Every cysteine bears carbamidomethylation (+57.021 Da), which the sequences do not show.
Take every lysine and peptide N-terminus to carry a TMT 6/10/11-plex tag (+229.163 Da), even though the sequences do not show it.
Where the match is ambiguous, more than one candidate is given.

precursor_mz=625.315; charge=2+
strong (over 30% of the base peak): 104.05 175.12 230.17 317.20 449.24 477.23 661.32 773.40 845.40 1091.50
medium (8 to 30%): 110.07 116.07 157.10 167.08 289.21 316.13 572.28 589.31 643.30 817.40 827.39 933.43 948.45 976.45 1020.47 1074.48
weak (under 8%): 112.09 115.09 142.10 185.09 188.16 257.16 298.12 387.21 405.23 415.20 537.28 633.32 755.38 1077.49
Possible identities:
1. SCPSPSMVR (confidence 99%)
Modified residues: only the fixed ones
Formula: C48[13C]4H89N14[15N]O16S2
Cleavages seen: 5 of 8
Protein's organism: Homo sapiens
Precursor neutral mass: 1248.615 Da
Specificity: one end was not made by the enzyme
Peak labels:
104.05 → imm M
112.09 → imm R-17
157.10 → int. PS-28
167.08 → int. PS-18
175.12 → y1
185.09 → int. PS
230.17 → intact tag
257.16 → y2-17
289.21 → a1
298.12 → int. PSM-18
316.13 → int. PSM
317.20 → b1
387.21 → y7^2
405.23 → y3
415.20 → int. PSMV
449.24 → a2
477.23 → b2
572.28 → y5-17
589.31 → y5
633.32 → a4
643.30 → b4-18
661.32 → b4
755.38 → y7-18
773.40 → y7
817.40 → a6
827.39 → b6-18
845.40 → b6
933.43 → y8

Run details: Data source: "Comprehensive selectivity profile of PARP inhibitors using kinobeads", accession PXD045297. The sample originates from Homo sapiens. Recorded for this sample: material: lysate mix of HEK293, K-562, HepG2 cells and placenta; method: kinobeads pull-down, TMT labelled. The digestion used trypsin.